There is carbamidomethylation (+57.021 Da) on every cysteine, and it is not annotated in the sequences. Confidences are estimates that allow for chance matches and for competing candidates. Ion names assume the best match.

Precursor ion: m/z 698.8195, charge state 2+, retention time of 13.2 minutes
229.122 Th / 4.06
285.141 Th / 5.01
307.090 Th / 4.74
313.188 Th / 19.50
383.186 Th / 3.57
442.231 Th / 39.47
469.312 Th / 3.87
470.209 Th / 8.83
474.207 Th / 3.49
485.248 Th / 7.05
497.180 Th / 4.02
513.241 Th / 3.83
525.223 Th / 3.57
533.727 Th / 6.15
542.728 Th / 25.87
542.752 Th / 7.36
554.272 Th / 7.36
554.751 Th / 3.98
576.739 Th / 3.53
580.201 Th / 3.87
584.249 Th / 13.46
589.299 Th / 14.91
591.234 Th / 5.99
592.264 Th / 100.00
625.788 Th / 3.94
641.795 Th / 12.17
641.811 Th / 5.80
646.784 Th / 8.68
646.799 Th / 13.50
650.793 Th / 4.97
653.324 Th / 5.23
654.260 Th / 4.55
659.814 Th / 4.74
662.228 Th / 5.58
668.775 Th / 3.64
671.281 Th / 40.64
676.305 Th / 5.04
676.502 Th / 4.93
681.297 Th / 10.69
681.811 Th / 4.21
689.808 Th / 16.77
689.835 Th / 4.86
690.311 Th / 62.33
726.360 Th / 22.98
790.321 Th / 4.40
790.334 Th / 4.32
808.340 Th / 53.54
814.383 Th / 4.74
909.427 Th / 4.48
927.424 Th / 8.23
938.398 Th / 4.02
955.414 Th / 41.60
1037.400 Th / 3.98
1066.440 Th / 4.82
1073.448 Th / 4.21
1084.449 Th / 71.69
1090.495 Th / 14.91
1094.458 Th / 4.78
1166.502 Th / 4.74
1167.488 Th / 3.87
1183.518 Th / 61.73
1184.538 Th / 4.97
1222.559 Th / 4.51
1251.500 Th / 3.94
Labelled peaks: 470.209 = y3; 584.249 = y4; 671.281 = y5; 808.340 = y6; 955.414 = y7; 1084.449 = y8; 542.728 = y8 2+; 1183.518 = y9; 592.264 = y9 2+; 641.795 = y10 2+; 313.188 = b3; 442.231 = b4; 589.299 = b5; 726.360 = b6; 927.424 = b8; 1090.495 = b9; 654.260 = y5-NH3; 790.334 = y6-H2O; 1066.440 = y8-H2O; 533.727 = y8-H2O 2+; 1166.502 = y9-NH3; 909.427 = b8-H2O; 689.808 = p-H2O 2+; 690.311 = p-NH3 2+
What it could be:
1) NVVEFHSNYCK	secure, 99%
Formula: C61H89N17O19S | Monoisotopic mass: 1395.6241 Da | Mass error: +0.2 ppm | Bonds covered: 9 of 10 | Order not fixed by the main ion series: C10-K11

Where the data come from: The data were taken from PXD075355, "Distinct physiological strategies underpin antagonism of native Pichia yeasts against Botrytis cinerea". Species listed for the study: Pichia kudriavzevii and Pichia kluyveri. The sample: material: cells from culture; treatment: mono-culture. Digestion protease: trypsin. These spectra were measured on timsTOF Pro.